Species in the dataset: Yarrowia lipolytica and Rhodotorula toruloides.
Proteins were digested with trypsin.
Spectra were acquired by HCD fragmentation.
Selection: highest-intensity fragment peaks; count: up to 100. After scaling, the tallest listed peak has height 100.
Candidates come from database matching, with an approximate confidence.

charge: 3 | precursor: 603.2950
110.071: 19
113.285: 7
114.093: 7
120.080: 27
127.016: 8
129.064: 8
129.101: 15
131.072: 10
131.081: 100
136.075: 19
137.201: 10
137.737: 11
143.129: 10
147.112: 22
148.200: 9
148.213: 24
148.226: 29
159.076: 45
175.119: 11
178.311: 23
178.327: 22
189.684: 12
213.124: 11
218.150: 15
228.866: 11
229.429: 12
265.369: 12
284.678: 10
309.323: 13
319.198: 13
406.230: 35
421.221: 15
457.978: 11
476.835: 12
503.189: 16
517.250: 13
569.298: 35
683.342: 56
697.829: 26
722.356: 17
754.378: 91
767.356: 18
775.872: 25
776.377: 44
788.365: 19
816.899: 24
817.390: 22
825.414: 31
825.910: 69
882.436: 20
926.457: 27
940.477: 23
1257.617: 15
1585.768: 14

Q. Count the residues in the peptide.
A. It has 18 residues.

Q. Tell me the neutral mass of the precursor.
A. Multiplying (m/z − 1.00728) by 3 gives a neutral mass of 1806.863 Da.

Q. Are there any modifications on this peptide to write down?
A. No modification to report.

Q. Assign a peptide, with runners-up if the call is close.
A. SAVGVHGNFGQANYSTAK
How sure: 99%
Also possible: n/a

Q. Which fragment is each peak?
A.
- Imm-H, 110.071
- Imm-F, 120.080
- y1-H2O, 129.101
- a2, 131.081
- Imm-Y, 136.075
- y1, 147.112
- b2, 159.076
- y2, 218.150
- y3, 319.198
- y4, 406.230
- y5, 569.298
- y6, 683.342
- y13(2+), 697.829
- b8, 722.356
- y7, 754.378
- y15-NH3(2+), 767.356
- y15(2+), 775.872
- y15(2+) iso1, 776.377
- y16-NH3(2+), 816.899
- y16(2+), 825.414
- y8, 882.436
- b10, 926.457

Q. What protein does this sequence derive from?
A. Multifunctional beta-oxidation protein (Rt10032_c25g6750, A0A511KQV6, Rhodotorula toruloides), residues 1306 to 1323 (other genes whose proteins hold it: 3).

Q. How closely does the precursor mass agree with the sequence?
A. The calculated m/z is 603.2956, so the error is -1.0 ppm.

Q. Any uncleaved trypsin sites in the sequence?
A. No site was missed.